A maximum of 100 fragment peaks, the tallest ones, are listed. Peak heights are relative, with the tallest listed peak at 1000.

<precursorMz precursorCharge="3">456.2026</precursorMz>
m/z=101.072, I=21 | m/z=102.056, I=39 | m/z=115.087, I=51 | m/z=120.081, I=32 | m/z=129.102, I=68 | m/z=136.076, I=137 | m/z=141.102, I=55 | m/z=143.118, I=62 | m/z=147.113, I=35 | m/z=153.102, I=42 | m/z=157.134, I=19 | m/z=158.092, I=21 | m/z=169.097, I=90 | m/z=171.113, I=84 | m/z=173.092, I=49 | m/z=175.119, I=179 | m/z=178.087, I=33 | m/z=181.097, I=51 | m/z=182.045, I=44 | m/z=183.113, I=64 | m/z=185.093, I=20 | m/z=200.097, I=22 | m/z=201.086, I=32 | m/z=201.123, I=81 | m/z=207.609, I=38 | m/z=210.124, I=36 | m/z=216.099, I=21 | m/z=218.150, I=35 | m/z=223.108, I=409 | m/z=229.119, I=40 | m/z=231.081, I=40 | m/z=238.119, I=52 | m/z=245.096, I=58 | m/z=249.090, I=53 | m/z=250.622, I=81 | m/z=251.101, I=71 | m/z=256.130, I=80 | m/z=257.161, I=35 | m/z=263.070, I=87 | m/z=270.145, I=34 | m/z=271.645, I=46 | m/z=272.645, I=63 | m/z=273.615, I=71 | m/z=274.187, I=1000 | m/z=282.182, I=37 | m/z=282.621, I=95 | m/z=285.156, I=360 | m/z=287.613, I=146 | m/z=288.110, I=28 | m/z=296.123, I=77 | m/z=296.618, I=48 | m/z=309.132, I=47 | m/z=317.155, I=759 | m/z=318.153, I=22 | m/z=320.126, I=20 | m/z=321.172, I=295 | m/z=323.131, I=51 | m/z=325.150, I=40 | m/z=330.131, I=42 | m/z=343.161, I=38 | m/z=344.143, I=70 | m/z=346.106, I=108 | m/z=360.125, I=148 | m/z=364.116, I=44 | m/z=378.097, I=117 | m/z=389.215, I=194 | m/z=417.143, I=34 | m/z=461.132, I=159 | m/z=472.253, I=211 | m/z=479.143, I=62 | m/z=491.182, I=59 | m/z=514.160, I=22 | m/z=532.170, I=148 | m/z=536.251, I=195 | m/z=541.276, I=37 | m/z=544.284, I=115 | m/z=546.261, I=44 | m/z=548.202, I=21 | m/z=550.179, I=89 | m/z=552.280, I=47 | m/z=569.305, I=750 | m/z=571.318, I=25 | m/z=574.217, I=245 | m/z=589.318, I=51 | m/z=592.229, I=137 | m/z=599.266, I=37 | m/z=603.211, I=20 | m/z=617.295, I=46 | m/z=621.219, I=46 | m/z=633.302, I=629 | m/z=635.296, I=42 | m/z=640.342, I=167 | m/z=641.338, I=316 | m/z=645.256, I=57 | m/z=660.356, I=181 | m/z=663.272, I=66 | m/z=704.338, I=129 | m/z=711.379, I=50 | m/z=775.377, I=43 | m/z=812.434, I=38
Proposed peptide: IDDM[+15.9949]TAAPM[+15.9949]DVR - 99%
Calculated monoisotopic mass: 1365.5905 Da | Precursor mass error: -3.3 ppm | Matched intensity: 56% | Bonds covered: 10 of 11 | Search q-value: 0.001 | Protein match: Replication protein A 32 kDa subunit (RPA2, P15927) | Protein's organism: Homo sapiens | Observed mass: 1365.586 Da
Peak assignments: {"y(1)": 175.119, "y(2)": 274.187, "y(3)": 389.215, "y(4)": 536.251, "y(5)": 633.302, "y(5) 2+": 317.155, "y(6)": 704.338, "y(7)": 775.377, "b(2)": 229.119, "b(3)": 344.143, "b(4)": 491.182, "b(5)": 592.229, "b(6)": 663.272, "y(1)-NH3": 158.092, "y(2)-NH3": 257.161, "y(4)-CH4SO": 472.253, "y(5)-CH4SO": 569.305, "y(5)-CH4SO 2+": 285.156, "y(6)-CH4SO": 640.342, "y(7)-CH4SO": 711.379, "b(5)-H2O": 574.217, "b(6)-CH4SO": 599.266, "b(6)-H2O": 645.256, "a(2)": 201.123, "internal M[+15.9949]TA": 320.126, "internal DM[+15.9949]T-H2O": 346.106, "internal PM[+15.9949]D": 360.125, "internal DM[+15.9949]T": 364.116, "internal DDM[+15.9949]": 378.097, "internal DDM[+15.9949]T": 479.143}

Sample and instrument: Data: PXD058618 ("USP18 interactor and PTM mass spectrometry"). The sample was sourced from Homo sapiens. Conditions of this sample: strain: HEK293T; material: cells (immunoprecipitate gel band); extract: anti-FLAG immunoprecipitation. Protein cleavage by trypsin. Instrument = Q Exactive HF; fragmentation = HCD.